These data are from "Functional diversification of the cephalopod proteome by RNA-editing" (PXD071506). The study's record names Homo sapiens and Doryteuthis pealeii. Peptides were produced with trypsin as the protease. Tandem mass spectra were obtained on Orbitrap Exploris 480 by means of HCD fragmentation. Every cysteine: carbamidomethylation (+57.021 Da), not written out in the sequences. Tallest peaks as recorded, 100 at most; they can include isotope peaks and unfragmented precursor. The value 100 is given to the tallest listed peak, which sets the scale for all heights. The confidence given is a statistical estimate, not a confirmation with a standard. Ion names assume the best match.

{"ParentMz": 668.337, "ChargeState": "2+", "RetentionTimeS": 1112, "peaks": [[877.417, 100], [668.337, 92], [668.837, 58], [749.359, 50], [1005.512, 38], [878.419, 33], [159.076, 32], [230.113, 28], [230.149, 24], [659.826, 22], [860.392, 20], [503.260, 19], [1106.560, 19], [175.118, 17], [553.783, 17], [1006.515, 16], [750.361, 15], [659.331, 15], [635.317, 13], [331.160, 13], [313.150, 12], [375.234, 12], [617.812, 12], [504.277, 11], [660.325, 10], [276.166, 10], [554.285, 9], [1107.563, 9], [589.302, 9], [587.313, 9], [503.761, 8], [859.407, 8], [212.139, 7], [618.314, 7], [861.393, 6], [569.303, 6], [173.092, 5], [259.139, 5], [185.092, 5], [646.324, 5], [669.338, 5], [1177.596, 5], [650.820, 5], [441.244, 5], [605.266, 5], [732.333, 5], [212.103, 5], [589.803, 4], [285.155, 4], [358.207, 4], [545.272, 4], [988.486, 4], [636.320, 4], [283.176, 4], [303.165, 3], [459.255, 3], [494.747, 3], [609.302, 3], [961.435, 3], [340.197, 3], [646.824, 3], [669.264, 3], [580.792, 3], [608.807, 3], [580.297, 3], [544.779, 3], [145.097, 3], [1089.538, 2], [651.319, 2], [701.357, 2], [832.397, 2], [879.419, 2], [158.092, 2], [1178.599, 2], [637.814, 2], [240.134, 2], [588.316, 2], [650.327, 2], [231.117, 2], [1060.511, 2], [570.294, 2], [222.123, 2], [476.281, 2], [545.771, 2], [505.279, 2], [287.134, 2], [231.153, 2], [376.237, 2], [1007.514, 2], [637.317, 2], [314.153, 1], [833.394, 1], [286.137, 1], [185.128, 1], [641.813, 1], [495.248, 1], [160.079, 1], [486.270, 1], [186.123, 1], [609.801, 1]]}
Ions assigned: 145.097 -> int. AT-28, 158.092 -> y1-17, 159.076 -> b2, 160.079 -> b2+i, 173.092 -> int. AT, 175.118 -> y1, 212.103 -> b3-18, 212.139 -> int. TK-18, 230.113 -> b3, 230.149 -> int. TK, 231.117 -> b3+i, 231.153 -> int. TK+i, 259.139 -> y2-17, 276.166 -> y2, 285.155 -> b6-18^2, 303.165 -> a4, 313.150 -> b4-18, 314.153 -> b4-18+i, 331.160 -> b4, 358.207 -> y3-17, 375.234 -> y3, 376.237 -> y3+i, 441.244 -> b5-18, 459.255 -> b5, 486.270 -> y4-18, 494.747 -> y8-17^2, 495.248 -> y8-17^2+i, 503.260 -> y8^2, 503.761 -> y8^2+i, 504.277 -> y4, 505.279 -> y4+i, 544.779 -> y9-18^2, 545.272 -> y9-17^2, 545.771 -> y9-17^2+i, 553.783 -> y9^2, 554.285 -> y9^2+i, 569.303 -> b6-18, 580.297 -> y10-18^2, 580.792 -> y10-17^2, 587.313 -> b6, 588.316 -> b6+i, 589.302 -> y10^2, 589.803 -> y10^2+i, 608.807 -> y11-18^2, 609.302 -> y11-17^2, 609.801 -> y11-17^2+i, 617.812 -> y11^2, 618.314 -> y11^2+i, 635.317 -> y5, 636.320 -> y5+i, 637.317 -> y5+2i, 659.331 -> precursor-18^2, 659.826 -> precursor-17^2, 660.325 -> precursor-17^2+i, 668.337 -> precursor^2, 668.837 -> precursor^2+i, 669.338 -> precursor^2+2i, 701.357 -> b7, 732.333 -> y6-17, 749.359 -> y6, 750.361 -> y6+i, 832.397 -> b8, 833.394 -> b8+i, 859.407 -> y7-18, 860.392 -> y7-17, 861.393 -> y7-17+i, 877.417 -> y7, 878.419 -> y7+i, 879.419 -> y7+2i, 961.435 -> b9, 988.486 -> y8-17, 1005.512 -> y8, 1006.515 -> y8+i, 1007.514 -> y8+2i, 1060.511 -> b10, 1089.538 -> y9-17, 1106.560 -> y9, 1107.563 -> y9+i, 1177.596 -> y10, 1178.599 -> y10+i
Call: TGATKQNMEVTR (confidence 99%)
Mods: none | Monoisotopic mass: 1334.6612 Da | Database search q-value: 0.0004 | Observed mass: 1334.659 Da | Order not fixed by the main ion series: none